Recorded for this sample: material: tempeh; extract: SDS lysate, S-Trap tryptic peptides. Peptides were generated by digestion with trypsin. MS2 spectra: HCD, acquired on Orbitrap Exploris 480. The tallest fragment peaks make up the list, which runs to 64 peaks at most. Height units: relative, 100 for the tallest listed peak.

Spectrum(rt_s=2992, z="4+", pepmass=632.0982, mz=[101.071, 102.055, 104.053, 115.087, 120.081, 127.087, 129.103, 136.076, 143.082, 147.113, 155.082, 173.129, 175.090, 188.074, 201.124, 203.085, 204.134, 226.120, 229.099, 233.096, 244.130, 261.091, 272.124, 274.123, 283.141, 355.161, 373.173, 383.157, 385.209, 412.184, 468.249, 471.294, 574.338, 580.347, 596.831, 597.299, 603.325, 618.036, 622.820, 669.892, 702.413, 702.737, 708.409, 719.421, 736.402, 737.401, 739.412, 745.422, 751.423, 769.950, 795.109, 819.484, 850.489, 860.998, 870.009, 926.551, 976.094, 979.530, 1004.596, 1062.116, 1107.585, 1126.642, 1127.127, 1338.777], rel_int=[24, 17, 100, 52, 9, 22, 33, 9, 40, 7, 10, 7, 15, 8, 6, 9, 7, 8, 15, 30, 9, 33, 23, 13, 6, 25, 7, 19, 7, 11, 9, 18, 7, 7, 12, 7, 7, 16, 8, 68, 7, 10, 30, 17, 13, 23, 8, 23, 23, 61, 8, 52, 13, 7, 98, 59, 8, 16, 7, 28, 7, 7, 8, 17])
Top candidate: AAMEN[Deamidated]GVLTVTVPKEEQKKPQVK, probability 0.98
Elemental formula: C110H189N29O36S
Monoisotopic mass: 2524.3571 Da
Precursor mass error: +2.6 ppm
Share of listed intensity explained: 73%
Backbone bonds with an ion: 13 of 22
Measured neutral mass: 2524.364 Da
Peak identities: 101.071 = Imm-Q; 102.055 = Imm-E; 104.053 = Imm-M; 115.087 = a2; 129.103 = y1-H2O; 143.082 = b2; 147.113 = y1; 173.129 = TV-CO internal; 175.090 = AM-CO internal; 201.124 = TV internal; 203.085 = AM internal; 226.120 = PQ internal; 233.096 = ME-CO internal; 261.091 = ME internal; 272.124 = N[Deamidated]GV internal; 274.123 = b3; 385.209 = N[Deamidated]GVL internal; 471.294 = y4; 580.347 = y15+++; 618.036 = y16+++; 669.892 = y11++; 708.409 = y19+++; 719.421 = y12++; 751.423 = y20+++; 769.950 = y13++; 795.109 = y21+++; 819.484 = y14++; 860.998 = y15-H2O++; 870.009 = y15++; 926.551 = y16++; 976.094 = y17++; 1004.596 = y18++; 1062.116 = y19++; 1338.777 = y11